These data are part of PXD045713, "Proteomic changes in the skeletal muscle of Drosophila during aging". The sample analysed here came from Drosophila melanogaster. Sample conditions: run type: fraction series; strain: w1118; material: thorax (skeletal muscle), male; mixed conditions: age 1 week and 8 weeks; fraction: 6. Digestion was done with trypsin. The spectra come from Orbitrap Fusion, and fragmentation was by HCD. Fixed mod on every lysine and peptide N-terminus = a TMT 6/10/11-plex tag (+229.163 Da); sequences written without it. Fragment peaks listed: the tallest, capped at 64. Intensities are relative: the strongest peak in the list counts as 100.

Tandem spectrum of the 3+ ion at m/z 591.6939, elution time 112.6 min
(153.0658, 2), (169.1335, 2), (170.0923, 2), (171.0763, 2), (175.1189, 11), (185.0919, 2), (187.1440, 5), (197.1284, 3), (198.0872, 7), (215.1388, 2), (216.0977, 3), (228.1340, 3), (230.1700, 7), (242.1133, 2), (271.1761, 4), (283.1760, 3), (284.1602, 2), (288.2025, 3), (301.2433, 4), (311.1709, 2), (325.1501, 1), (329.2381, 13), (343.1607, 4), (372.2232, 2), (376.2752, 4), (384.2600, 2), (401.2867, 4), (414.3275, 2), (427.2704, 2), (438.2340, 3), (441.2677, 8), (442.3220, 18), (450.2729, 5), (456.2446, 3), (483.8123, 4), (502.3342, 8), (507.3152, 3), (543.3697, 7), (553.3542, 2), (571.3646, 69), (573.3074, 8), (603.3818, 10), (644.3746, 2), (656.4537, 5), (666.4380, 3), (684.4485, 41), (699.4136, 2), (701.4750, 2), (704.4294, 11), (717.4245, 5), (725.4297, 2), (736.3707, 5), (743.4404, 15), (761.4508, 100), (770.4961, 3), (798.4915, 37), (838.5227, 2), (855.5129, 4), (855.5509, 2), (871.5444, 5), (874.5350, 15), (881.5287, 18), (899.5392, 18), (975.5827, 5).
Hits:
* VLELNTIGTTTLLR (very strong)
Modified residues: only the fixed ones
Calculated monoisotopic mass: 1772.0610 Da
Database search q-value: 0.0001
Measured neutral mass: 1772.060 Da
Order taken from the database: none
Explained peaks: 175.12 = y1, 288.20 = y2, 401.29 = y3, 502.33 = y4, 603.38 = y5, 704.43 = y6, 761.45 = y7, 874.54 = y8, 975.58 = y9, 329.24 = b1, 442.32 = b2, 571.36 = b3, 684.45 = b4, 798.49 = b5, 899.54 = b6, 271.18 = y2-NH3, 384.26 = y3-NH3, 743.44 = y7-H2O, 372.22 = y7-H2O^2, 553.35 = b3-H2O, 666.44 = b4-H2O, 881.53 = b6-H2O, 301.24 = a1, 414.33 = a2, 543.37 = a3, 656.45 = a4, 770.50 = a5, 871.54 = a6, 187.14 = TI-CO internal, 197.13 = TI-H2O internal, 198.09 = NT-H2O internal, 215.14 = TI internal, 216.10 = NT internal, 228.13 = LN internal, 230.17 = whole tag